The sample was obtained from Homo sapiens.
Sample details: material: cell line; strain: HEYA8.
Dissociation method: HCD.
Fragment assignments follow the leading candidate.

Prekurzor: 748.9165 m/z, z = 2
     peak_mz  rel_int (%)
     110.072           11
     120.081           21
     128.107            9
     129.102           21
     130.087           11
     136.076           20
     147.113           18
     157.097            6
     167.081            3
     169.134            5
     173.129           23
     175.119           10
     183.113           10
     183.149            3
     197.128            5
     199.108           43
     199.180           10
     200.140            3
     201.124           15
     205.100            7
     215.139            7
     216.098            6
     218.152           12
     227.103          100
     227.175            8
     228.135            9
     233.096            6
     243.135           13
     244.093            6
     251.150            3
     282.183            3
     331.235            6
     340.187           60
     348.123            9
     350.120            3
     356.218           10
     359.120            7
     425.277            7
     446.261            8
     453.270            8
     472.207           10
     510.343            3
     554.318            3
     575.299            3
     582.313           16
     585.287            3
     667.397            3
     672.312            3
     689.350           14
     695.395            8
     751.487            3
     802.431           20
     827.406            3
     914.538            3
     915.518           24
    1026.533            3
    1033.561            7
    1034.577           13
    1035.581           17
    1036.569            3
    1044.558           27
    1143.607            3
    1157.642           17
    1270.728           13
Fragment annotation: 129.102 is y_1-H2O, 130.087 is y_1-NH3, 147.113 is y_1, 199.108 is a_2, 199.180 is int LL-CO, 200.140 is y_2-H2O, 201.124 is y_2-NH3, 215.139 is int EL-CO, 216.098 is int NE-CO, 218.152 is y_2, 227.103 is b_2, 227.175 is int LL, 228.135 is int IN, 243.135 is int EL, 244.093 is int NE, 331.235 is y_3, 340.187 is b_3, 356.218 is int ELL, 359.120 is int NED, 425.277 is a_4, 446.261 is y_4, 453.270 is b_4, 472.207 is int INED, 554.318 is a_5, 575.299 is y_5, 582.313 is b_5, 689.350 is y_6, 695.395 is b_6, 802.431 is y_7, 915.518 is y_8, 1033.561 is b_9-H2O, 1044.558 is y_9, 1157.642 is y_10, 1270.728 is y_11
Top hit: PELLEIINEDIAK - almost certain
PTMs: none | Precursor error: +3.4 ppm | Backbone bonds with an ion: 11 of 12 | Protein: Protein disulfide-isomerase A6 (PDIA6, Q15084) | Organism: Homo sapiens